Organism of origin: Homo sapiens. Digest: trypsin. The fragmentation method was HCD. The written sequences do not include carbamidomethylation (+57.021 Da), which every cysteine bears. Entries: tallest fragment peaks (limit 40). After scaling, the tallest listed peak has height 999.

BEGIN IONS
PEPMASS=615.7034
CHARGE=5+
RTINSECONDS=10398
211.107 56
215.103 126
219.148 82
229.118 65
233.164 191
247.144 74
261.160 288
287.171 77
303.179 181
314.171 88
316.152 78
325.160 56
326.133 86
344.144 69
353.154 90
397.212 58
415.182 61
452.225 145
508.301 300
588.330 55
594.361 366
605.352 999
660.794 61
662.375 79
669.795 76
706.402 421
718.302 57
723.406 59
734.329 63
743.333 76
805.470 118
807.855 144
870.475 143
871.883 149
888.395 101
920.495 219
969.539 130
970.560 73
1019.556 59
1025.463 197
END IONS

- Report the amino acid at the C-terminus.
  Residue: arginine (R).

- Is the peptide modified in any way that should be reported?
  No modification to report.

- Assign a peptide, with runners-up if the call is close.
  * GSAHVCLYHPDTFEQLAEVDVTPPVHR 99%

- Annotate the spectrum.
  211.11 (internal EV-H2O) | 215.10 (internal VD) | 229.12 (internal EV) | 303.18 (y5^2+) | 314.17 (internal LAE) | 316.15 (internal DVT) | 325.16 (a4) | 326.13 (internal EVD-H2O) | 344.14 (internal EVD) | 353.15 (b4) | 415.18 (internal AEVD) | 452.23 (b5) | 508.30 (y4) | 588.33 (y5-NH3) | 605.35 (y5) | 660.79 (b12-H2O^2+) | 669.80 (b12^2+) | 706.40 (y6) | 718.30 (internal PDTFEQ) | 734.33 (b13-H2O^2+) | 743.33 (b13^2+) | 805.47 (y7) | 807.86 (b14^2+) | 871.88 (b15^2+) | 888.40 (b8) | 920.50 (y8) | 1019.56 (y9) | 1025.46 (b9)

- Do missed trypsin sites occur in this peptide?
  None.

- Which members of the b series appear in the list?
  b4, b5, b8, b9, b12, b13, b14 and b15.

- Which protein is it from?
  Rho guanine nucleotide exchange factor 17 (ARHGEF17, Q96PE2), residues 1879 to 1905.